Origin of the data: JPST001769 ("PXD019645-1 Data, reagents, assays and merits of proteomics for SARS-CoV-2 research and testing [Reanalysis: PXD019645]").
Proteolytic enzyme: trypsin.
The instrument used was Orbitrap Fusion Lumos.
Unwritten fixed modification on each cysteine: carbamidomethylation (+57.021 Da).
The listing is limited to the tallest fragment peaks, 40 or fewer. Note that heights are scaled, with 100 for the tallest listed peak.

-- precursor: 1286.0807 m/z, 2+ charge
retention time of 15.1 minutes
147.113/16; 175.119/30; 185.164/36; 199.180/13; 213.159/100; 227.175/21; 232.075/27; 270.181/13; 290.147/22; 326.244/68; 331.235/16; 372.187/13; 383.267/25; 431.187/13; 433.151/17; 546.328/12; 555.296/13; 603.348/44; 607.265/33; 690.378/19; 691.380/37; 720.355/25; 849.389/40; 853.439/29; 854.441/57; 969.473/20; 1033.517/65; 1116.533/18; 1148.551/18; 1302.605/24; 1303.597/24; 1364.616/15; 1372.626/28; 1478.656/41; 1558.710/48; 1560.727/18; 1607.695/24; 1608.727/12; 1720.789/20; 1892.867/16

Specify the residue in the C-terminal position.
It is arginine (R).

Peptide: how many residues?
23 residues long.

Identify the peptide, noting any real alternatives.
ACNSVFTALENSEDAIEITSEDR
Reliability: 0.99
Close rivals: n/a

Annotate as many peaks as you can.
  1033.517 y_9
  1478.656 y_13
  849.389 y_7
  607.265 y_5
  175.119 y_1
  232.075 b_2
  720.355 y_6
  1607.695 y_14
  290.147 y_2
  1720.789 y_15
  1148.551 y_10
  433.151 b_4
  1892.867 y_17
  1364.616 y_12